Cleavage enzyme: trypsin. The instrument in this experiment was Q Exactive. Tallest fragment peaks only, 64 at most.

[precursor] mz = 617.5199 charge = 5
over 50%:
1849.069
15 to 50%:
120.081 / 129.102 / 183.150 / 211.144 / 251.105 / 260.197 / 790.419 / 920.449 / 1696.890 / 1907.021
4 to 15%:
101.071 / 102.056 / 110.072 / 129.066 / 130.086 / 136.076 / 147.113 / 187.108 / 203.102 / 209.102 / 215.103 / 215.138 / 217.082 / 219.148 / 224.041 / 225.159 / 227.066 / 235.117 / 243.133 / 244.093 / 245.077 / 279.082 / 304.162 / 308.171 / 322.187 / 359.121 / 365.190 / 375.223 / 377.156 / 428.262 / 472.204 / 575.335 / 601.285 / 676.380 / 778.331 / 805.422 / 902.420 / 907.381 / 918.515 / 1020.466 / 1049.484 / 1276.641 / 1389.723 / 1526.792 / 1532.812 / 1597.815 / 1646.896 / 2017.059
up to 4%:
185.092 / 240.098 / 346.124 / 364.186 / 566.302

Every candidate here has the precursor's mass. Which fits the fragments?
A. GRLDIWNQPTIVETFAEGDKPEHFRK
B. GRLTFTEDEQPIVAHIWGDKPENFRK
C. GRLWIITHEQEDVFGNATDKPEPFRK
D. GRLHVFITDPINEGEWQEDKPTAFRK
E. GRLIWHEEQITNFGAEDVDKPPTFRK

B = GRLTFTEDEQPIVAHIWGDKPENFRK.

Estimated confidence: very high, 99%
Matched peaks: imm Q = 101.071, imm E = 102.056, imm H = 110.072, imm F = 120.081, y1-H2O = 129.102, y1-NH3 = 130.086, y1 = 147.113, int(VAH) = 308.171, int(AHI) = 322.187, int(TED) = 346.124, y9^3 = 364.186, b4 = 428.262, y14^3 = 566.302, b5 = 575.335, b6 = 676.380, y6 = 790.419, b7 = 805.422, y7 = 918.515, b8 = 920.449, b9 = 1049.484, y10 = 1276.641, y11 = 1389.723, y12 = 1526.792, y13 = 1597.815, y14 = 1696.890, y16 = 1907.021, y17-H2O = 2017.059